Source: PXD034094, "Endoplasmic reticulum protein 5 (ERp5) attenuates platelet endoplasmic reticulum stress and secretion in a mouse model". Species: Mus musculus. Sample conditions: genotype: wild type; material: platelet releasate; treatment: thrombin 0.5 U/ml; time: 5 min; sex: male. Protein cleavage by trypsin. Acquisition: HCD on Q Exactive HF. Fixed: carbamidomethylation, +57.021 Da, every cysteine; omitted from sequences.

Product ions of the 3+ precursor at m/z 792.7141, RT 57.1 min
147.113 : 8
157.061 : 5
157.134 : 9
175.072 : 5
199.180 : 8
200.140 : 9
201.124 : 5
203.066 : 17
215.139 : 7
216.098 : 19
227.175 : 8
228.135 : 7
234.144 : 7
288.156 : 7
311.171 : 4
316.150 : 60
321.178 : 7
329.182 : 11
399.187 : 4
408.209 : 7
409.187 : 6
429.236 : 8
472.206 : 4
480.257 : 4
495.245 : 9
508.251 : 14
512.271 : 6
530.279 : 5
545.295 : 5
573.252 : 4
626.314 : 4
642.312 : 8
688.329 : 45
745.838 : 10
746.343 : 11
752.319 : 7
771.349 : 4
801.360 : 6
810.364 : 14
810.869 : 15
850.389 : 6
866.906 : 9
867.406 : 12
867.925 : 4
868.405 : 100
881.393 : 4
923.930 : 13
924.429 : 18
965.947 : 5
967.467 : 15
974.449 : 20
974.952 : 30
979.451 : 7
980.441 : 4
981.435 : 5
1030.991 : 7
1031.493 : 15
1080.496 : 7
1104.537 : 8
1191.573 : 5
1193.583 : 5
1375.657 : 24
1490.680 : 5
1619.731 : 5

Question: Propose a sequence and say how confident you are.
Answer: SDILTNIEDPSSHVPEFSSSSK
ID confidence: near certain, 99%

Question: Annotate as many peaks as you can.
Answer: {"868.405": "y8", "316.150": "b3", "688.329": "y13²⁺", "974.952": "y18²⁺+i", "1375.657": "y13", "974.449": "y18²⁺", "216.098": "TN internal", "924.429": "y17²⁺+i", "203.066": "b2", "967.467": "y9", "810.869": "y15²⁺+i", "1031.493": "y19²⁺+i", "508.251": "PSSHV internal", "810.364": "y15²⁺", "923.930": "y17²⁺", "867.406": "y16²⁺+i", "329.182": "LTN internal", "746.343": "b14-NH3²⁺", "745.838": "y14²⁺", "495.245": "y5", "200.140": "NI-CO internal", "866.906": "y16²⁺", "1104.537": "y10", "429.236": "b4", "199.180": "IL-CO internal", "147.113": "y1", "642.312": "y6", "227.175": "IL internal", "1030.991": "y19²⁺", "234.144": "y2", "215.139": "LT internal", "228.135": "NI internal", "288.156": "a3", "321.178": "y3", "408.209": "y4", "850.389": "y8-H2O", "512.271": "b5-H2O", "409.187": "PSSH internal", "801.360": "y15-H2O²⁺", "1490.680": "y14", "1191.573": "y11", "175.072": "a2", "530.279": "b5", "1619.731": "y15", "965.947": "y18-NH3²⁺", "626.314": "b6-H2O", "867.925": "b16²⁺", "311.171": "LTN-H2O internal", "771.349": "y7", "472.206": "NIED internal"}

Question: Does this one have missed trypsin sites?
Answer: It has none.

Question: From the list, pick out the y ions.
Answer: y1, y2, y3, y4, y5, y6, y7, y8, y9, y10, y11, y13, y14, y15, y16, y17, y18 and y19.

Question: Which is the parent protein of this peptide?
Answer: Fibrinogen alpha chain (Fga, E9PV24), residues 490 to 511 (not unique: other genes encoding it, 1).